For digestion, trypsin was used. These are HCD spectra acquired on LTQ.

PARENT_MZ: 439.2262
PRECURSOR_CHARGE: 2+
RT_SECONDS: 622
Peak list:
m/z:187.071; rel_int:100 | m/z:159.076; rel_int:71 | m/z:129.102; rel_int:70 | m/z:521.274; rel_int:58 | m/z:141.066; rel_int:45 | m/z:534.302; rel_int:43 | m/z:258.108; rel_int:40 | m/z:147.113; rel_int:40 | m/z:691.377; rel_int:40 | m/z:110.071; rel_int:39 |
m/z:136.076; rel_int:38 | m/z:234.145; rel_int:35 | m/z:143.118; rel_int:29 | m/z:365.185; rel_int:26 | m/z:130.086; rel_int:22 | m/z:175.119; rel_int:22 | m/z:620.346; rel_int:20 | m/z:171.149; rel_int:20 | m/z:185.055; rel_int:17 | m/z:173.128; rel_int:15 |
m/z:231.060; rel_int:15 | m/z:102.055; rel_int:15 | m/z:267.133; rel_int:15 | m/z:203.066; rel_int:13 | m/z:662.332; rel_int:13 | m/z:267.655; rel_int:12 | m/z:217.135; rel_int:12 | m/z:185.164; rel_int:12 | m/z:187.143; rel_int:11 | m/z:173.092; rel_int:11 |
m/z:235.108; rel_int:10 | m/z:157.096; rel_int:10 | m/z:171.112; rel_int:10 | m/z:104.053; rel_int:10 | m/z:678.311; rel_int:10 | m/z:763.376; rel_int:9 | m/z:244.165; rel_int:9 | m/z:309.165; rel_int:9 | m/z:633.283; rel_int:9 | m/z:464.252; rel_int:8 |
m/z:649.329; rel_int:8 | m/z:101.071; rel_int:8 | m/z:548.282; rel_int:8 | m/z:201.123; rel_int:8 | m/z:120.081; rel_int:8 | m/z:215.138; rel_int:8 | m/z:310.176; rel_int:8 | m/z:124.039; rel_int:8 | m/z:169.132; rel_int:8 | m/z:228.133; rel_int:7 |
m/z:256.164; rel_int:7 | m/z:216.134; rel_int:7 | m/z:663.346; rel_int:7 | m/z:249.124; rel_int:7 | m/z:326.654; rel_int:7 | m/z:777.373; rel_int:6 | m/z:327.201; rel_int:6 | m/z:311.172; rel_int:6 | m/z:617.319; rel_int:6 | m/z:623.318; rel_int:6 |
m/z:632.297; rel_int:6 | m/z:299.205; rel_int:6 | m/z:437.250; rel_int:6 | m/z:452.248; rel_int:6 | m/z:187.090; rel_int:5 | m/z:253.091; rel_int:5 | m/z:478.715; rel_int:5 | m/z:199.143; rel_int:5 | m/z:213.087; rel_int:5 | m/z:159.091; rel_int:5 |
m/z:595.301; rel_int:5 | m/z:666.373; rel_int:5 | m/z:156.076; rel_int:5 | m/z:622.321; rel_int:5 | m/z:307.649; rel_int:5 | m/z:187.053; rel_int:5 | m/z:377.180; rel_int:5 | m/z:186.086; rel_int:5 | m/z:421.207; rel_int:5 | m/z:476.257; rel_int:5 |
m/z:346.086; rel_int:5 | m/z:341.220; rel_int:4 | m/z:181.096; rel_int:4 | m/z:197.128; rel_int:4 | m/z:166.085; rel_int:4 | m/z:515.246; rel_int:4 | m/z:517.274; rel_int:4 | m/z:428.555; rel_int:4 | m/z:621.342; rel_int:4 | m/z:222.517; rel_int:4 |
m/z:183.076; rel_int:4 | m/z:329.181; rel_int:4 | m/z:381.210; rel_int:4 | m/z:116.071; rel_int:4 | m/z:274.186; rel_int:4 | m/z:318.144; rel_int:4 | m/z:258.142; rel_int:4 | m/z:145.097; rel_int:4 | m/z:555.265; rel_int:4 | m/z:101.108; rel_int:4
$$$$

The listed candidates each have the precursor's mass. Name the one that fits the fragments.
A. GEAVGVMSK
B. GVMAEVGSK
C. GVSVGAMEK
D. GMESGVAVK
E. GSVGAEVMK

Candidate A, GEAVGVMSK. Compare the matched b and y ions: 9 for A, 3 for B, 2 for C, 1 for D and 1 for E.

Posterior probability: 99%
Fragment assignments: imm(K) at 101.108; imm(E) at 102.055; imm(M) at 104.053; y1-H2O at 129.102; y1-NH3 at 130.086; y1 at 147.113; a2 at 159.076; b2 at 187.071; y2-H2O at 216.134; int AVG at 228.133; y2 at 234.145; int VGV at 256.164; b3 at 258.108; int AVGV at 327.201; y3 at 365.185; y4 at 464.252; y5 at 521.274; y6 at 620.346; y7 at 691.377